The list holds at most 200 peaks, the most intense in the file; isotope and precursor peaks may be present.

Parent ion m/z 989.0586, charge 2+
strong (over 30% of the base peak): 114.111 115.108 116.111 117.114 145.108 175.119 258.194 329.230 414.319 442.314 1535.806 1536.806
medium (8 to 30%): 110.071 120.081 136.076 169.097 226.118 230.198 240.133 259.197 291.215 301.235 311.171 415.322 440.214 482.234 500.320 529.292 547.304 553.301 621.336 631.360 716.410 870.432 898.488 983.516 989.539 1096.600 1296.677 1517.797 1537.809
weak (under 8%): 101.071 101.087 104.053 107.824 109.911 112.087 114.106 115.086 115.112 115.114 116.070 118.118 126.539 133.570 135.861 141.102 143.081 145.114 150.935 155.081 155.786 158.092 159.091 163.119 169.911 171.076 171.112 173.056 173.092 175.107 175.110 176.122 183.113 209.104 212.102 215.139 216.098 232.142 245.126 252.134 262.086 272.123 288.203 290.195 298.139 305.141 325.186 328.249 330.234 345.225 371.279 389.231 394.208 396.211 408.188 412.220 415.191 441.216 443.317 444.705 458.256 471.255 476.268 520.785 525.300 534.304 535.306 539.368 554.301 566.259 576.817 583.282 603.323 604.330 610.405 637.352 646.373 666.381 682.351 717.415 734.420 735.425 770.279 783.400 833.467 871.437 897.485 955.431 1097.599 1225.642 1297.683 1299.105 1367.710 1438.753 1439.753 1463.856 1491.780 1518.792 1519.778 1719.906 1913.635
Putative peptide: (itraq4)-LALPAAAELLSTVTGYSR [0.99]
Chemical formula: C86[13C]3H149N22[15N]O27; Error: -1.9 ppm; Matched intensity: 71%; Bonds covered: 15 of 17; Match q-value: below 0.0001; Residues the ladder does not order: G15-S17
Fragment matches: 117.114 is tag reporter, 116.111 is tag reporter, 329.230 is b2, 114.111 is tag reporter, 115.108 is tag reporter, 1535.806 is y15, 442.314 is b3, 258.194 is b1, 1536.806 is y15 isotope, 414.319 is a3, 145.108 is tag ion, 175.119 is y1, 1537.809 is y15 2nd isotope, 1096.600 is y10, 440.214 is int PAAAE, 136.076 is imm. Y, 240.133 is int PAA, 230.198 is a1, 553.301 is int PAAAEL, 169.097 is int PA, 311.171 is int PAAA, 983.516 is y9, 301.235 is a2, 1517.797 is y15-18, 1296.677 is y12, 870.432 is y8, 415.322 is a3 isotope, 259.197 is b1 isotope, 482.234 is y4, 245.126 is y2-17, 583.282 is y5, 330.234 is b2 isotope, 610.405 is b5, 1367.710 is y13, 158.092 is y1-17, 1439.753 is y14 isotope, 141.102 is int PA-28, 443.317 is b3 isotope, 1438.753 is y14, 441.216 is int PAAAE isotope, 1097.599 is y10 isotope, 783.400 is y7, 1518.792 is y15-18 isotope, 682.351 is y6, 1225.642 is y11, 871.437 is y8 isotope, 554.301 is int PAAAEL isotope, 566.259 is y5-17, 115.112 is tag reporter, 112.087 is imm. R-17, 114.106 is tag reporter, 272.123 is int AAE, 1297.683 is y12 isotope, 408.188 is y3-17, 115.086 is int AA-28, 539.368 is b4, 176.122 is y1 isotope, 115.114 is tag reporter, 118.118 is tag reporter isotope, 143.081 is int AA

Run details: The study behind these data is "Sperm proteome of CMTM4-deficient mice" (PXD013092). Derived from Mus musculus. Cleaved with trypsin. Mass spectrometer: Q Exactive.